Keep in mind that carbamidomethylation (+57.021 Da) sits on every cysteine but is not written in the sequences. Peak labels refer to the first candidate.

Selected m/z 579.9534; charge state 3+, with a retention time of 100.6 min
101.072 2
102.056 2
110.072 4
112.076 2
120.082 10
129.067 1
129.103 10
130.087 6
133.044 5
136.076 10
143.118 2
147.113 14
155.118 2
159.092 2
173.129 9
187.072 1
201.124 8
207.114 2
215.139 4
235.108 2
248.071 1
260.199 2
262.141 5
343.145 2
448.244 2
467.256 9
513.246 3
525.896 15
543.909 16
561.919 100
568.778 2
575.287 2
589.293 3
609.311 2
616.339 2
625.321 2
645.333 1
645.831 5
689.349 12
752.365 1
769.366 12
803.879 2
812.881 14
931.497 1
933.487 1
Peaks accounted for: 147.113 is y1, 262.141 is y2, 448.244 is y4, 467.256 is y8^2+, 589.293 is y10^2+, 645.831 is y11^2+, 689.349 is y12^2+, 769.366 is y13^2+, 513.246 is y13^3+, 812.881 is y14^2+, 201.124 is b2, 129.103 is y1-H2O, 130.087 is y1-NH3, 803.879 is y14-H2O^2+, 343.145 is b3-H2O, 173.129 is a2, 102.056 is imm(E), 133.044 is imm(C(cam))
Peptide candidates: {"LSCSLEDLRSESVDK": "high"}
Formula: C70H120N20O29S; Share of listed intensity explained: 39%; Bonds covered: 9 of 14; Organism: Homo sapiens; Measured neutral mass: 1736.838 Da

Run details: The biological source of the sample is Homo sapiens. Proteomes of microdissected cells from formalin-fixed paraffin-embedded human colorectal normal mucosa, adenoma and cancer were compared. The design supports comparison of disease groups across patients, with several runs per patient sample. Conditions of this sample: material: colorectal tissue, microdissected cells (FFPE); clinical group: adenoma. The enzyme used for digestion was trypsin. Which fragmentation method? HCD.